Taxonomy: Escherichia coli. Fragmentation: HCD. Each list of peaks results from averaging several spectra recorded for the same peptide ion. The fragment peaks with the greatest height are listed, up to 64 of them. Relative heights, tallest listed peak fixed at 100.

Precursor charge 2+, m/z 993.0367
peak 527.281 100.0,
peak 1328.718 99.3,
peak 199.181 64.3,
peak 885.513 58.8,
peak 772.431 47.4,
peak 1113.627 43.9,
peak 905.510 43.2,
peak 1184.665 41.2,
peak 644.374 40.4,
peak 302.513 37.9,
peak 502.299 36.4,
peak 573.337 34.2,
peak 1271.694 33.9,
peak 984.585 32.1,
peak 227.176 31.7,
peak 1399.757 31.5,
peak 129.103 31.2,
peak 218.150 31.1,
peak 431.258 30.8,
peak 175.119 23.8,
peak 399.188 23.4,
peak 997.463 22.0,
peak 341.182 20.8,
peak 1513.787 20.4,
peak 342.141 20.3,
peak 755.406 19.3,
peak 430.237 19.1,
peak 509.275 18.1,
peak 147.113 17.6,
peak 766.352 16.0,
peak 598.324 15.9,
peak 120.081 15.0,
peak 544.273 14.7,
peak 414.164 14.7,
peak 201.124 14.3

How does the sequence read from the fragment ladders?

Precursor m/z 993.0367 at 2+ works out to 1984.059 Da neutral mass.

y series | from C-terminus | start H2O + H+ (19.018):
y1 147.113: +128.095 = K
y2 218.150: +71.037 = A
y4 431.258: +213.108 = a gap that could be G + R, or N + V
y5 502.299: +71.041 = A
y6 573.337: +71.038 = A
y7 644.374: +71.037 = A
y8 772.431: +128.057 = Q
y9 885.513: +113.082 = L/I
y10 984.585: +99.072 = V
y11 1113.627: +129.042 = E
y12 1184.665: +71.038 = A
y13 1271.694: +87.029 = S
y14 1328.718: +57.024 = G
y15 1399.757: +71.039 = A
y16 1513.787: +114.030 = N
Step from the final y ion to the whole peptide (MH+): 471.28 = unidentified residues

Together the steps give <gap 471.28>NAGSAEVLQAAA<gap 213.108>AK, with each open stretch written as its mass. L = Leu or Ile.

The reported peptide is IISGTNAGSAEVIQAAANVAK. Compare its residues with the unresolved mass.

471.28 Da is IISGT, whose residues add up to 471.269.
213.108 Da is NV, whose residues add up to 213.111.
The whole peptide comes to 1984.059 Da, against 1984.059 measured.

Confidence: 99%
Fragment assignments: 147.113 (y1 +K); 218.150 (y2 +A); 431.258 (y4 +NV); 502.299 (y5 +A); 573.337 (y6 +A); 644.374 (y7 +A); 772.431 (y8 +Q); 885.513 (y9 +I); 984.585 (y10 +V); 1113.627 (y11 +E); 1184.665 (y12 +A); 1271.694 (y13 +S); 1328.718 (y14 +G); 1399.757 (y15 +A); 1513.787 (y16 +N); 227.176 (b2 +II); 129.103 (y1-H2O); 201.124 (y2-NH3); 755.406 (y8-NH3); 199.181 (a2)